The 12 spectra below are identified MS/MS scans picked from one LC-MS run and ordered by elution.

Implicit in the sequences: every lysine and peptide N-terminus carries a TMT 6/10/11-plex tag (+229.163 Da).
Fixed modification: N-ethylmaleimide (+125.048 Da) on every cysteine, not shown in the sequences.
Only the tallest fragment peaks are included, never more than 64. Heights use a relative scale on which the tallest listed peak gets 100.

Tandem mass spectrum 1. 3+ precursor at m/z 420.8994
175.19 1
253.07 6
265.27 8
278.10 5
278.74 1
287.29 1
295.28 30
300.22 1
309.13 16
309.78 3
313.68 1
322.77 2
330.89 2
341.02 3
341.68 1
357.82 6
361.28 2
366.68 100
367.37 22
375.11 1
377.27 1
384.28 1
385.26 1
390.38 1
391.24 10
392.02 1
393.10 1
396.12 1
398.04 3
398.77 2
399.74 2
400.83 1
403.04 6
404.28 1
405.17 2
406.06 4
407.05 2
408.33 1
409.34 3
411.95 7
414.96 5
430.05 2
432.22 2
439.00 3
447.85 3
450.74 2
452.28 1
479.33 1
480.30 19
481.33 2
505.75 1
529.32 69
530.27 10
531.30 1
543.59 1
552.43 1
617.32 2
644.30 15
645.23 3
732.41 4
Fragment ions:
y2: 361.28
y3: 432.22
y4: 529.32
y4++: 265.27
y5: 644.30
y5++: 322.77
y6++: 391.24
y7++: 447.85
b2: 480.30
b3++: 309.13
b4: 732.41
b4++: 366.68
b6++: 450.74
b2 isotope: 481.33
y4 isotope: 530.27
y5 isotope: 645.23
Peptide: HLHDPAWR 0.99
Error: +3.0 ppm
Intensity explained: 65%
Protein: Beta-1,4-galactosyltransferase 7 (B4galt7, Q8R087)
Position in protein: 257-264

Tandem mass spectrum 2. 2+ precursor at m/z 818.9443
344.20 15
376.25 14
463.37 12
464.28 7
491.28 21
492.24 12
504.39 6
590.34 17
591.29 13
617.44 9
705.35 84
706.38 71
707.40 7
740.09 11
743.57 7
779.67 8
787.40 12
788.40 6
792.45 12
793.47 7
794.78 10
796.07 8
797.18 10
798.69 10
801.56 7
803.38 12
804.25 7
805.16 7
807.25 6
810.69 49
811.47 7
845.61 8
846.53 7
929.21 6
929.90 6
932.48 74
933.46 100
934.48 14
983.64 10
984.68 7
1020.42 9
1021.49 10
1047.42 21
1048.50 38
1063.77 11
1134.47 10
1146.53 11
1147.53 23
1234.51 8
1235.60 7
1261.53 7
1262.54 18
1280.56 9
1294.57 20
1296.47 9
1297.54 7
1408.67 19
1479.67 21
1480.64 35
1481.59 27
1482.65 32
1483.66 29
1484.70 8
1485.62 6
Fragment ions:
y1: 376.25
y2: 504.39
y3: 617.44
y5: 932.48
y6: 1047.42
y7: 1146.53
b1: 344.20
b2: 491.28
b3: 590.34
b4: 705.35
b5: 792.45
b6: 1020.42
b8: 1261.53
a2: 463.37
b5 isotope: 793.47
Peptide: NFVDSCLQK 0.99
Error: +2.7 ppm
Intensity explained: 29%

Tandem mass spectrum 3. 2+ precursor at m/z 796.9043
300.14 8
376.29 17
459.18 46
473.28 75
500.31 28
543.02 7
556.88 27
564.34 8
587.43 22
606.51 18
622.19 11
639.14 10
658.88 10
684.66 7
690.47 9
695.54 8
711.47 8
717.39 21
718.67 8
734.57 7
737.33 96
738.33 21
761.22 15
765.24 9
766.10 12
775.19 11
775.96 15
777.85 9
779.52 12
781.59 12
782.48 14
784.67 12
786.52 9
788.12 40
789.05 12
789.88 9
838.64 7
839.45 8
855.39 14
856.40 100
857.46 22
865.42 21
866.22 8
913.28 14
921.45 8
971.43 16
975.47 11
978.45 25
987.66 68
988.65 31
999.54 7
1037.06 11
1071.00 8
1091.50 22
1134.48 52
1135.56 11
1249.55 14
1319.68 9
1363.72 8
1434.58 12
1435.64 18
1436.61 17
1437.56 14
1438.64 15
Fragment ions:
y6: 856.40
y7: 971.43
y8: 1134.48
y9: 1249.55
b2: 459.18
b3: 622.19
b4: 737.33
b5: 865.42
b6: 978.45
b7: 1091.50
b8: 1319.68
y5-NH3: 711.47
parent-H2O++: 788.12
b4 isotope: 738.33
y6 isotope: 857.46
b5 isotope: 866.22
y8 isotope: 1135.56
Peptide: NDYDQLLCVR 0.99
Error: +4.6 ppm
Intensity explained: 42%
Protein: Vacuolar protein sorting 13D (Vps13d, B1ART2)
Position in protein: 3449-3458

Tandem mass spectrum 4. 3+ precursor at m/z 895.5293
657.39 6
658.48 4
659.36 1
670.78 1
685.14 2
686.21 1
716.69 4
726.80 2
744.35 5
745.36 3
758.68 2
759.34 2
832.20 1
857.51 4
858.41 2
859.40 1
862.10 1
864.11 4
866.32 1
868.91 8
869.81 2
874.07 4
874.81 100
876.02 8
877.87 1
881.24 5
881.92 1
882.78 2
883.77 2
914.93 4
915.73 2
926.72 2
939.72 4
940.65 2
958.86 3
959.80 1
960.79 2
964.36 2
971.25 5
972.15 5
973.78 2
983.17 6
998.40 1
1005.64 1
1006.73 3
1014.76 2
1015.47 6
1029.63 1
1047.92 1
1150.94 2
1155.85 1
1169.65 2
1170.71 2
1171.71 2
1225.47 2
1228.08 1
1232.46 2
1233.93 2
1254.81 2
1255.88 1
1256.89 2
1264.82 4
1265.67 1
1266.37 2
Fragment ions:
y4: 657.39
y14++: 971.25
b5: 744.35
b6: 857.51
b9++: 685.14
b12++: 864.11
b15++: 1014.76
b5 isotope: 745.36
b6 isotope: 858.41
Peptide: GQLTDIPGKM(ox)PNSTIPALK 0.90
Error: +4.1 ppm
Intensity explained: 13%
Protein: Lysophospholipid acyltransferase 5 (Lpcat3, Q91V01)
Position in protein: 214-232

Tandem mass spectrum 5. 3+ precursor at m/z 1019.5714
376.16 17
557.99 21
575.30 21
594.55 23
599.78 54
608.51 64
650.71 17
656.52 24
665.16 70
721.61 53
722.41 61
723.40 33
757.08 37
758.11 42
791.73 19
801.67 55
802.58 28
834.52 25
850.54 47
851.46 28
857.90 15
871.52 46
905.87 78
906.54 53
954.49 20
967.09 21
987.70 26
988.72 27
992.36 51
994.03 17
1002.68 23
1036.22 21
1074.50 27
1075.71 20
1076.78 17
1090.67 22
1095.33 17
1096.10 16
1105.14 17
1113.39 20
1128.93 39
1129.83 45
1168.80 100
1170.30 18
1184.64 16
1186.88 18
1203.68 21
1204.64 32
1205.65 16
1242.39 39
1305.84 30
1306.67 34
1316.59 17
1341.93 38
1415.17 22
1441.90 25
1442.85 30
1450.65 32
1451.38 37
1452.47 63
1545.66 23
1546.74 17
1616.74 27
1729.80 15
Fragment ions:
y1: 376.16
y3: 575.30
y4: 722.41
y5: 850.54
y6: 987.70
y7: 1074.50
y8: 1203.68
y9: 1316.59
y17++: 1128.93
b3: 801.67
b6++: 557.99
b7++: 608.51
b8++: 665.16
b9: 1441.90
b9++: 721.61
b10++: 757.08
b13++: 992.36
b18++: 1305.84
b15-H2O++: 1095.33
y4 isotope: 723.40
b3 isotope: 802.58
y5 isotope: 851.46
Peptide: KVDGQQTIIACIESHQFQAK 0.99
Error: +6.2 ppm
Intensity explained: 38%
Protein: F-actin-capping protein subunit alpha-2 (Capza2, P47754)
Position in protein: 147-166

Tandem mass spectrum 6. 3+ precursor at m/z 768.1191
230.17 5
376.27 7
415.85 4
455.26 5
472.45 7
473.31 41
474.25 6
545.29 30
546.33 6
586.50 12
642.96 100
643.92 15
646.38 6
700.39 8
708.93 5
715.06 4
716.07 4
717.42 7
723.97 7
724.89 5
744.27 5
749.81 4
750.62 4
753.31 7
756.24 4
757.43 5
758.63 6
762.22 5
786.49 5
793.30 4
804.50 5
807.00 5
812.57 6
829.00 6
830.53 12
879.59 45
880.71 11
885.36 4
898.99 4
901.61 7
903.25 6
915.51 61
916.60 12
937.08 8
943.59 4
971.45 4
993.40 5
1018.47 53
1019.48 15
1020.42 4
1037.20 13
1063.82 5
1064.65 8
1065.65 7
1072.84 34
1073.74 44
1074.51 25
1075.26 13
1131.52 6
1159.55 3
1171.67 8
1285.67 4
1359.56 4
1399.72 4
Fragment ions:
y1: 376.27
y2: 473.31
y3: 830.53
y3++: 415.85
y4: 943.59
y4++: 472.45
y5: 1171.67
y5++: 586.50
y6++: 642.96
y7: 1399.72
y7++: 700.39
y10++: 829.00
y11++: 879.59
y12++: 937.08
b3: 545.29
b4: 646.38
b5: 717.42
b6: 804.50
b8: 1018.47
b9: 1131.52
b10: 1359.56
b12++: 915.51
y2-H2O: 455.26
y3-H2O: 812.57
y2 isotope: 474.25
b3 isotope: 546.33
b8 isotope: 1019.48
Peptide: SLDTASVDLCIKPK 0.99
Error: +5.7 ppm
Intensity explained: 60%
Protein: Trimethyllysine dioxygenase, mitochondrial (Tmlhe, Q91ZE0)
Position in protein: 94-107

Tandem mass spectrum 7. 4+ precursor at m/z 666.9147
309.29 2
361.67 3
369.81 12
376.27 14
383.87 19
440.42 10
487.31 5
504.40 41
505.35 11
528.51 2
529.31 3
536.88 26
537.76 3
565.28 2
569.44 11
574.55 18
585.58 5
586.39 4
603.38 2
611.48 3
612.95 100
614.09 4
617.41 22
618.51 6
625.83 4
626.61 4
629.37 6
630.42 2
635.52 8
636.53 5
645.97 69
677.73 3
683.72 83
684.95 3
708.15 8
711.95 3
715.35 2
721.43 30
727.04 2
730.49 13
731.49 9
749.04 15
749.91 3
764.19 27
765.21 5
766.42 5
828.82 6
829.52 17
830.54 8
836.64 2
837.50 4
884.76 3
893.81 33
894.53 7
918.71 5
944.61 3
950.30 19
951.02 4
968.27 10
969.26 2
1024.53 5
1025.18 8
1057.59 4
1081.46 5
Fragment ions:
y1: 376.27
y2: 504.40
y3: 617.41
y4: 730.49
y5: 829.52
y6: 944.61
y7: 1057.59
y7++: 529.31
y8++: 708.15
y11++: 893.81
y12++: 950.30
b4: 629.37
b5++: 383.87
b6++: 440.42
b8++: 569.44
b9++: 625.83
b10+++: 536.88
b11+++: 574.55
b12++: 918.71
b12+++: 612.95
b13++: 968.27
b13+++: 645.97
b14+++: 683.72
b15+++: 721.43
y2-NH3: 487.31
y2 isotope: 505.35
y3 isotope: 618.51
b4 isotope: 630.42
y5 isotope: 830.54
Peptide: ALNTHIEELKLDVLLQK 0.99
Error: +3.9 ppm
Intensity explained: 77%
Protein: Regulator of microtubule dynamics protein 2 (Rmdn2, Q8BSE0)
Position in protein: 169-185

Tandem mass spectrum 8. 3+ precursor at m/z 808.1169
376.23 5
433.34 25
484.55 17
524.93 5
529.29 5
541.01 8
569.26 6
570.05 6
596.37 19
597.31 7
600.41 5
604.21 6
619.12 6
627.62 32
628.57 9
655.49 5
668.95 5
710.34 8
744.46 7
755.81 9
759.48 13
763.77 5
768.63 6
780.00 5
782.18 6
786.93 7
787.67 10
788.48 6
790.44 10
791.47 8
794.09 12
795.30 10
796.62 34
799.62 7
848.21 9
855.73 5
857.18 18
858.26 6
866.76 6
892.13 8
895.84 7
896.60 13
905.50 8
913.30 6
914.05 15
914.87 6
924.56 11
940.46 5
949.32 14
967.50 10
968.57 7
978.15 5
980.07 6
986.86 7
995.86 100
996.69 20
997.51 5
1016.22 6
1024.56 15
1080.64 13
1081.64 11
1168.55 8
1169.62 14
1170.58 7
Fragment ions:
y1: 376.23
y2: 433.34
y3: 596.37
y4: 710.34
y6: 940.46
b4: 655.49
b5: 768.63
b6: 896.60
b7++: 484.55
b8: 1080.64
b8++: 541.01
b14++: 857.18
b15++: 914.05
b16++: 995.86
b14-H2O++: 848.21
b7 or y16-H2O++: 967.50
y3 isotope: 597.31
Peptide: LQLALQALGSEEETNYGK 0.99
Error: +5.4 ppm
Intensity explained: 40%
Protein: Liprin-beta-1 (Ppfibp1, Q8C8U0)
Position in protein: 660-677

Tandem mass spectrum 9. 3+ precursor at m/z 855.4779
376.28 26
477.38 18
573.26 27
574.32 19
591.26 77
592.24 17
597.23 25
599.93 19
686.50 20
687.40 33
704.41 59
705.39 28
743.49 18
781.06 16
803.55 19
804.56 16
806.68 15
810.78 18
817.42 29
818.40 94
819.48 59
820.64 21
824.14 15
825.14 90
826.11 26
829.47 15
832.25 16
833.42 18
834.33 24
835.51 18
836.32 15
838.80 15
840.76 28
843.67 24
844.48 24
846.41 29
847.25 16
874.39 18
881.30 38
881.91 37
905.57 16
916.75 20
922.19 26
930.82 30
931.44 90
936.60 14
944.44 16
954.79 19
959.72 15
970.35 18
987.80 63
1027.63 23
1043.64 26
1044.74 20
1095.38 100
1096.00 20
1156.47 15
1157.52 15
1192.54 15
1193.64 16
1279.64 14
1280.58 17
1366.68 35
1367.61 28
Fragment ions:
y1: 376.28
y2: 477.38
y3: 591.26
y4: 704.41
y5: 803.55
y6: 916.75
y9++: 599.93
b5: 818.40
b8: 1192.54
b9: 1279.64
b10: 1366.68
b13++: 825.14
b14++: 881.30
b15++: 931.44
b18++: 1095.38
b3-NH3 or y3-H2O: 573.26
y11++ or b4-H2O: 687.40
y3 isotope: 592.24
b5 isotope: 819.48
b10 isotope: 1367.61
Peptide: NFVDLPNYSSPNALVLNTK 0.99
Error: +2.6 ppm
Intensity explained: 48%
Protein: Piezo-type mechanosensitive ion channel component 1 (Piezo1, E2JF22)
Position in protein: 296-314

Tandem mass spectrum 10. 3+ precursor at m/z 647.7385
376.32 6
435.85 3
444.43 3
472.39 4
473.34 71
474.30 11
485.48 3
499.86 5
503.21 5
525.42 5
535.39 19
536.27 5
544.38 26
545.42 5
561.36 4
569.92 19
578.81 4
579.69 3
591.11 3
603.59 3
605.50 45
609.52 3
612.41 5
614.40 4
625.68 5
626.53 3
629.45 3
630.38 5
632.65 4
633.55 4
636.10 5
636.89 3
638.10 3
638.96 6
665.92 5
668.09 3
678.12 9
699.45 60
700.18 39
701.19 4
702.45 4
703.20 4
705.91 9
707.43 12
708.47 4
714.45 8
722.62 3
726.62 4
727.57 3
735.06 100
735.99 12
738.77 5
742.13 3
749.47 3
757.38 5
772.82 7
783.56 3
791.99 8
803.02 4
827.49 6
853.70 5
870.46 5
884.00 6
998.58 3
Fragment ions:
y1: 376.32
y2: 473.34
y3: 544.38
y5: 714.45
b7: 998.58
b8++: 535.39
b12++: 699.45
b13++: 735.06
b9-H2O++: 569.92
b10-H2O++: 605.50
y2 isotope: 474.30
y3 isotope: 545.42
Peptide: FIGPILQASAAVAPK 0.99
Error: +3.7 ppm
Intensity explained: 57%
Protein: Cytochrome P450, family 4, subfamily f, polypeptide 17 (Cyp4f17, G3UW78)
Position in protein: 106-120

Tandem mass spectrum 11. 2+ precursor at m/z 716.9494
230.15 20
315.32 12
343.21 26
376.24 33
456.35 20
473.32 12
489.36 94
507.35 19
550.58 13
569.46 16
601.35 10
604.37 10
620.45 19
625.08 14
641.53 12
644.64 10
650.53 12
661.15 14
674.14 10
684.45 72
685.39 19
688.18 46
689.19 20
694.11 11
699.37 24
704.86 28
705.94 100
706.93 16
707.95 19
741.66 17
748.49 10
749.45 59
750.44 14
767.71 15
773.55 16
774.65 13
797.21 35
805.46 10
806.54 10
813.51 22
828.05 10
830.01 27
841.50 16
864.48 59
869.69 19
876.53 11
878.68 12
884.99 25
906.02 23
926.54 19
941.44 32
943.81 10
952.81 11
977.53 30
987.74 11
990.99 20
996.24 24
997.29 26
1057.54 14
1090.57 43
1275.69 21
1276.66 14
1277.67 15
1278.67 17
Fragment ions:
y1: 376.24
y2: 507.35
y3: 620.45
y4: 749.45
y5: 864.48
y6: 977.53
y7: 1090.57
b1: 343.21
b2: 456.35
b3: 569.46
b4: 684.45
b5: 813.51
b6: 926.54
b7: 1057.54
a1: 315.32
y6++ or y2-H2O: 489.36
parent-H2O++: 707.95
b4 isotope: 685.39
y4 isotope: 750.44
Peptide: ILLDELMK 0.99
Error: +4.6 ppm
Intensity explained: 42%
Protein: Leucine-rich repeat serine/threonine-protein kinase 2 (Lrrk2, Q5S006)
Position in protein: 1825-1832

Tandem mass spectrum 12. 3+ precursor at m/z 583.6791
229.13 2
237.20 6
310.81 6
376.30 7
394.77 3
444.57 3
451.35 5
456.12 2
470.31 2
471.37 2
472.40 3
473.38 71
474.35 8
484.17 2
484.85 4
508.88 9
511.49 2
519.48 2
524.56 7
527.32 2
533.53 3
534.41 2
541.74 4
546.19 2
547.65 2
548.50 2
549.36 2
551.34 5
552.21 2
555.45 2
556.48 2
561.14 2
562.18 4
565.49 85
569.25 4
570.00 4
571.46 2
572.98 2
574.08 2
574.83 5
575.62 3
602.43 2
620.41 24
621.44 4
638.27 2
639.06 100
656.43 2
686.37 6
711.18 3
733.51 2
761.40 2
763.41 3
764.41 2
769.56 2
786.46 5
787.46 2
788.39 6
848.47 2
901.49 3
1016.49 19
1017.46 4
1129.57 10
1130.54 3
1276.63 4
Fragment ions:
y1: 376.30
y2: 473.38
y2++: 237.20
y3: 620.41
y3++: 310.81
y4: 733.51
y5: 848.47
b2: 471.37
b4: 788.39
b5: 901.49
b5++: 451.35
b6: 1016.49
b6++: 508.88
b7: 1129.57
b7++: 565.49
b8: 1276.63
b8++: 639.06
y2 isotope: 474.35
y3 isotope: 621.44
b6 isotope: 1017.46
b7 isotope: 1130.54
Peptide: LQMWIDIFPK 0.99
Error: +3.1 ppm
Intensity explained: 76%
Protein: Dysferlin (Dysf, Q9ESD7)
Position in protein: 1793-1802

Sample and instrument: Source species: Mus musculus. Protein digestion was performed with trypsin. How were the spectra acquired? On LTQ Orbitrap Velos, using CID. Low-resolution MS/MS; allow 0.5 m/z on fragment masses.